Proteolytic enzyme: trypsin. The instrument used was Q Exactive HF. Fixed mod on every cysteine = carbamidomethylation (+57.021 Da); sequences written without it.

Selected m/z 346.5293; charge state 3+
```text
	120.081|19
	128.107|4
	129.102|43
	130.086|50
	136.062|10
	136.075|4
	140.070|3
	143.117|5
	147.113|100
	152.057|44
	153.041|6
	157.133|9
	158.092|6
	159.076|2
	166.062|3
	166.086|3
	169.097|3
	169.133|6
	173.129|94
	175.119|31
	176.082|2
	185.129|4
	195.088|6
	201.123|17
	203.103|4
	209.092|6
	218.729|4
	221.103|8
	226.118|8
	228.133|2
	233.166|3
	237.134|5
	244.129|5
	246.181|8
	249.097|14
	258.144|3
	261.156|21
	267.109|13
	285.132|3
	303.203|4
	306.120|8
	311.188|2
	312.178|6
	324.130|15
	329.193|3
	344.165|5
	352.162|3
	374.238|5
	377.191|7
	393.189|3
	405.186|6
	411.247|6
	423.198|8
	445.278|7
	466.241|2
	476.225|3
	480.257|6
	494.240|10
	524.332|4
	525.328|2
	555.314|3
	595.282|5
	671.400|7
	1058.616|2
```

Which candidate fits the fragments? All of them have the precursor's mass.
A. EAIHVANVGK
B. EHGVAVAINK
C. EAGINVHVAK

B, namely EHGVAVAINK. b and y ions with a match: 3 for A, 8 for B and 1 for C.

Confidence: 0.99
Marked peaks: 147.113: y1+, 130.086: y1-NH3+, 129.102: y1-H2O+, 261.156: y2+, 324.130: b3+, 249.097: b2-H2O+, 267.109: b2+, 494.240: b5+, 306.120: b3-H2O+, 423.198: b4+, 445.278: y4+, 405.186: b4-H2O+, 374.238: y3+, 244.129: y2-NH3+, 476.225: b5-H2O+, 466.241: a5+, 228.133: internal-GVA